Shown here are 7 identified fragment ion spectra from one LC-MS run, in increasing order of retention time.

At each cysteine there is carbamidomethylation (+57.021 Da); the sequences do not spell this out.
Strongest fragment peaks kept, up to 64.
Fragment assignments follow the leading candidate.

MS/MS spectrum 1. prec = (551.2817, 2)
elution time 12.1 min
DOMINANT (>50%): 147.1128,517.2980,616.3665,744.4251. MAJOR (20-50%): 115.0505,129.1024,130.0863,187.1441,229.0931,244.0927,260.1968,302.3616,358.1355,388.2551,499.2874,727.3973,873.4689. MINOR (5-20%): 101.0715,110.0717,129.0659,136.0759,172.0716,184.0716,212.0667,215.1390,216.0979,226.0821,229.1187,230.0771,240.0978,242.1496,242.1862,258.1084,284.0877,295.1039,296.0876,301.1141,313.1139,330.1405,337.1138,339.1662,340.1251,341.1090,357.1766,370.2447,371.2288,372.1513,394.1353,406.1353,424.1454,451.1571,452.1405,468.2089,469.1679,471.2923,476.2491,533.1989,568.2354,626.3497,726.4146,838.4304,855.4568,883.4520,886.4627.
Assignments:
ion	m/z
y5	616.37
y4	517.30
y1	147.11
y6	744.43
y2	260.20
b3	229.09
b2	115.05
b4	358.14
y6-NH3	727.40
y7	873.47
y4-H2O	499.29
y3	388.26
NE internal	244.09
y1-H2O	129.10
y1-NH3	130.09
y3-NH3	371.23
EQV internal	357.18
y6-H2O	726.41
EQ-H2O internal	240.10
y7-H2O	855.46
y3-H2O	370.24
b4-NH3	341.11
NE-H2O internal	226.08
b5-NH3	469.17
b4-H2O	340.13
EQ internal	258.11
GN internal	172.07
Q immonium	101.07
a4	330.14
NE-CO internal	216.10
EQV-H2O internal	339.17
b6-NH3	568.24
VE internal	229.12
b3-NH3	212.07
GNE internal	301.11
NEQ internal	372.15
y2-H2O	242.19
QL internal	242.15
Sequence: GGNEQVEQLK
ID confidence: very high, 99%

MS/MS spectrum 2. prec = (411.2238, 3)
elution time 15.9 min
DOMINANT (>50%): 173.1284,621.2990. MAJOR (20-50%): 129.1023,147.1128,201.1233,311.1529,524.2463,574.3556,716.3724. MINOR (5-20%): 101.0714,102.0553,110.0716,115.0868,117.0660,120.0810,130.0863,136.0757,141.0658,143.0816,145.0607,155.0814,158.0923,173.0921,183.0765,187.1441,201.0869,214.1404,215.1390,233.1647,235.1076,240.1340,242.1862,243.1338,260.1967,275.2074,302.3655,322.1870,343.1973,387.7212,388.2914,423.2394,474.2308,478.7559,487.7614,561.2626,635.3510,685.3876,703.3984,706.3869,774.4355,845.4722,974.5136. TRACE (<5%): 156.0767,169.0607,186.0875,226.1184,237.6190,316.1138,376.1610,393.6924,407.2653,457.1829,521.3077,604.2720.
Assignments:
ion	m/z
y1-H2O	129.10
y1	147.11
y5	574.36
y9-H2O 2+	478.76
y6	703.40
y8	845.47
y7	774.44
a2	117.07
E immonium	102.06
b2	145.06
y1-NH3	130.09
b3-H2O	240.13
y7 2+	387.72
y3	388.29
y8 2+	423.24
y2	275.21
y9 2+	487.76
y6-H2O 2+	343.20
y9	974.51
y6-H2O	685.39
EGE internal	316.11
Sequence: GSIEAAEGELKK
ID confidence: very high, 99%

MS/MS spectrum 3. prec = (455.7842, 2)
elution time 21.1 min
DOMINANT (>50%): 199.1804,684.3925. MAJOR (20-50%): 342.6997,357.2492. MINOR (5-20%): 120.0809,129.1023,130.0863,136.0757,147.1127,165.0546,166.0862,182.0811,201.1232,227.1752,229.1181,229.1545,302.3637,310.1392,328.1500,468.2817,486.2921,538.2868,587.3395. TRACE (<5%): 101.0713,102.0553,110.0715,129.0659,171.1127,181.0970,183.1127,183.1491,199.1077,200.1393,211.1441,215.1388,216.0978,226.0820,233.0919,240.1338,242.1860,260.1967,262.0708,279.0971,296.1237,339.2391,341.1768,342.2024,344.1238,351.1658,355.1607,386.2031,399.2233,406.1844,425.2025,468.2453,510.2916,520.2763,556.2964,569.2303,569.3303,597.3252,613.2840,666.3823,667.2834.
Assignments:
ion	m/z
y6	684.39
a2	199.18
y6 2+	342.70
y3	357.25
b2	227.18
y5	587.34
y1	147.11
y1-H2O	129.10
PTE internal	328.15
y4-H2O	468.28
PTE-H2O internal	310.14
PTEPL internal	538.29
y4	486.29
y1-NH3	130.09
y6-H2O	666.38
PT internal	199.11
PTEP internal	425.20
IP internal	211.14
PT-CO internal	171.11
y3-H2O	339.24
PT-H2O internal	181.10
IP-CO internal	183.15
E immonium	102.06
y5-H2O	569.33
y2	260.20
y2-H2O	242.19
Sequence: IIPTEPLK
ID confidence: very high, 99%

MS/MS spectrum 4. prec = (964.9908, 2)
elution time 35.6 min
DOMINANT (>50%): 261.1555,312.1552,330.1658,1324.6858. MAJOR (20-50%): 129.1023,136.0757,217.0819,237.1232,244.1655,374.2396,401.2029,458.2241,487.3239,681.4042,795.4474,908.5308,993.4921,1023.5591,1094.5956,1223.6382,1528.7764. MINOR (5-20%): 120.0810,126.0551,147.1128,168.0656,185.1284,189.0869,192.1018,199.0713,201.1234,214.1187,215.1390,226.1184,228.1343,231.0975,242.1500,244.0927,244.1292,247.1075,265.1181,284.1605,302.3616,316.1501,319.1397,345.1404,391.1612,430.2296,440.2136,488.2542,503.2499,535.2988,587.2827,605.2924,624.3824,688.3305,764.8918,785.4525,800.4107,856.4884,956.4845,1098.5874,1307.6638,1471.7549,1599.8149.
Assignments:
ion	m/z
b3-H2O	312.16
y12	1324.69
b3	330.17
y2	261.16
y14	1528.78
b2	217.08
y10	1094.60
y11	1223.64
y9	1023.56
y8	908.53
b5	458.22
y3	374.24
y1-H2O	129.10
y6	681.40
b4	401.20
y4	487.32
y7	795.45
y13	1471.75
y1	147.11
F immonium	120.08
b2-H2O	199.07
b5-H2O	440.21
y15	1599.81
b6	605.29
y15 2+	800.41
b6-H2O	587.28
LA internal	185.13
TL internal	215.14
y14 2+	764.89
a5	430.23
LAG internal	242.15
y5	624.38
LN internal	228.13
a2	189.09
TE internal	231.10
y2-NH3	244.13
b7-H2O	688.33
parent-NH3 2+	956.48
y12-NH3	1307.66
Sequence: DTLAGFTEADLNGHLINK
ID confidence: very high, 99%

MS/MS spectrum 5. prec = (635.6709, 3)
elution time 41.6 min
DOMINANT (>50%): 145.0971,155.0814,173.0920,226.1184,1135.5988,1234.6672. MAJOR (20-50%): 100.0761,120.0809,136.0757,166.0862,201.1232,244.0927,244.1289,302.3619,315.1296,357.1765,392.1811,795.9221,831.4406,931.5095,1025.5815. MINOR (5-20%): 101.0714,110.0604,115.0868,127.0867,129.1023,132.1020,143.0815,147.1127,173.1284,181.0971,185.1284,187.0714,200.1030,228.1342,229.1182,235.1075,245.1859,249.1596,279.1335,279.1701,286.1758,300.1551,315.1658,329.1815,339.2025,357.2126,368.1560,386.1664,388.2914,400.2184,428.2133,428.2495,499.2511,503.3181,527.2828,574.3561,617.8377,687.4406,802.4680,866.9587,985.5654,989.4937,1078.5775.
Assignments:
ion	m/z
y10	1135.60
a2	145.10
b2	173.09
b2-H2O	155.08
b3-H2O	226.12
y11	1234.67
F immonium	120.08
y15 2+	795.92
GAD internal	244.09
AGAD internal	315.13
DI-CO internal	201.12
y8	931.51
b3	244.13
GADI internal	357.18
y16 2+	831.44
DI internal	229.12
y9	1078.58
y3	388.29
ADI internal	300.16
DKI internal	357.21
y7	802.47
y1-H2O	129.10
y1	147.11
y6	687.44
y11 2+	617.84
AAG internal	200.10
AA-CO internal	115.09
y17 2+	866.96
AA internal	143.08
y5	574.36
LA internal	185.13
y4	503.32
AD internal	187.07
LADK internal	428.25
y5-NH3 2+	279.17
b4	315.17
Sequence: ATAAGADIVGFEDLADKIK
ID confidence: very high, 99%

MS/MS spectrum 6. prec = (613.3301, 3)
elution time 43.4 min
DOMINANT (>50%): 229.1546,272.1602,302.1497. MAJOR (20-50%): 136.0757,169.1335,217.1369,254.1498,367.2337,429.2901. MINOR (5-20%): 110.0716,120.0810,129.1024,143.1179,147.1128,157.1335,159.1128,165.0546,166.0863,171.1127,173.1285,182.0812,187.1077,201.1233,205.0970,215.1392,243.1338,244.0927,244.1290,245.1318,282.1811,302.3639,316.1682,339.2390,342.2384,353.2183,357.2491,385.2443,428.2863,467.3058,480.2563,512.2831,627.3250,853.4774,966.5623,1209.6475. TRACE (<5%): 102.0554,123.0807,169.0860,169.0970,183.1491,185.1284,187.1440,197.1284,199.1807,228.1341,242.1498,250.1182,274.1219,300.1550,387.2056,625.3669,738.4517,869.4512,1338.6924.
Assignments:
ion	m/z
a2	217.14
b2	245.13
y7	853.48
y4	512.28
H immonium	110.07
y8	966.56
y10	1209.65
y1-H2O	129.10
y1	147.11
b3	316.17
y11	1338.69
y6	738.45
b4	387.21
E immonium	102.06
y5	625.37
Sequence: LMAAIENEIDLLHVEK
ID confidence: high, 90%

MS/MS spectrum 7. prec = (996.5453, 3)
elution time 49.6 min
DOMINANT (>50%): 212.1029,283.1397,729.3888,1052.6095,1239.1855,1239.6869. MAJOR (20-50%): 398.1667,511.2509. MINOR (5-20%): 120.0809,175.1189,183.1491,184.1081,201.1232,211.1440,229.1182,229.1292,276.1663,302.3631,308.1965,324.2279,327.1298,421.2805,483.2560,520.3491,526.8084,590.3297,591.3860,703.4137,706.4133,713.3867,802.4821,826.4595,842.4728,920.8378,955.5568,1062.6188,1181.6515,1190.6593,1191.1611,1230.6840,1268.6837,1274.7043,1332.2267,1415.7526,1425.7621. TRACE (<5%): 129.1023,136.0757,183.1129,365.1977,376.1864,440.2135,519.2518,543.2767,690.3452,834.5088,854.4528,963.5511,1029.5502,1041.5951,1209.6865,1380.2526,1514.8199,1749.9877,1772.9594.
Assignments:
ion	m/z
y22 2+ iso1	1239.69
y9	1052.61
y6	729.39
PNA internal	283.14
y22 2+	1239.19
PN internal	212.10
b5	511.25
DPNA internal	398.17
y7	842.47
y11	1268.68
y9 2+	526.81
PI internal	211.14
y12	1415.75
y21 2+ iso1	1191.16
b2	229.12
F immonium	120.08
PPILV internal	520.35
y10	1181.65
a2	201.12
PPIL internal	421.28
PIL internal	324.23
y2	276.17
DPN internal	327.13
PPI internal	308.20
y21 2+	1190.66
PI-CO internal	183.15
y23 2+	1274.70
PNAPPI internal	590.33
PPILVA internal	591.39
y8	955.56
a5	483.26
PN-CO internal	184.11
y1	175.12
y4	519.25
y13	1514.82
y25 2+	1380.25
b4	440.21
y6 2+	365.20
EVF internal	376.19
Sequence: IDPNAPPILVADKEVFSEPLLPINETR
ID confidence: very high, 99%

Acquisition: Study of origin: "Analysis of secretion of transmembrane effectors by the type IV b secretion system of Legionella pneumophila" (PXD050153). Organism of origin: Legionella pneumophila. The sample was digested using trypsin. Data were collected with HCD fragmentation on Q Exactive.